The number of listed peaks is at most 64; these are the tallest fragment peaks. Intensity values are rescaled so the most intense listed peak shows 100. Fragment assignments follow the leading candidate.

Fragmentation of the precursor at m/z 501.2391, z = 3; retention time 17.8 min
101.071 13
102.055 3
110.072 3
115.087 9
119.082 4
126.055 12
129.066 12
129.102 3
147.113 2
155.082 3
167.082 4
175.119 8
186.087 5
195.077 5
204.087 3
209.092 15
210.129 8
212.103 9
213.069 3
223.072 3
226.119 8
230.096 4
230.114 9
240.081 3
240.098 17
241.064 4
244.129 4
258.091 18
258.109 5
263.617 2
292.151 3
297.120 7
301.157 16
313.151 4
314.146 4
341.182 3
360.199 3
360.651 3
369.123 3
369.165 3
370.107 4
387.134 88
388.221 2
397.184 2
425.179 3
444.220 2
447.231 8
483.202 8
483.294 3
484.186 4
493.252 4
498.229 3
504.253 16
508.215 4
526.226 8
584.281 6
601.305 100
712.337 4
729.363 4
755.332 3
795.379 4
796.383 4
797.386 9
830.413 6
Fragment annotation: y1 +R (175.119); y3 +GQ (360.199); y4 +S (447.231); y5 +G (504.253); y6 +P (601.305); y6^2+ (301.157); y7 +Q (729.363); y8 +T (830.413); b2 +EQ (258.109); y6-17 (584.281); y6-18^2+ (292.151); y7-17 (712.337); b2-18 (240.098); b3-18 (297.120); b4-18 (425.179); b5-18 (526.226); b7-18 (755.332); a1 (102.055); a2 (230.114); internal-PG (155.082); internal-QG (186.087); internal-QP (226.119); internal-QGQ (314.146); imm. Q (101.071)
Hits:
* EQGQTQTQPGSGQR: 0.99
Modified residues: none
Formula: C58H96N22O25
Theoretical neutral mass: 1500.6917 Da
Explained intensity: 47%
From protein: Cornulin (CRNN, Q9UBG3)
Location: 373-386
Residues whose order the peaks leave open: E1-Q2, G3-Q6, G12-Q13

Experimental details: Species of origin: Homo sapiens. Sample details: material: stimulated saliva; extract: LysC and trypsin digest; method: nano-LC C18 reversed phase, Q Exactive HF, top12 DDA HCD. Proteolytic enzyme: trypsin. The spectra were recorded with HCD fragmentation.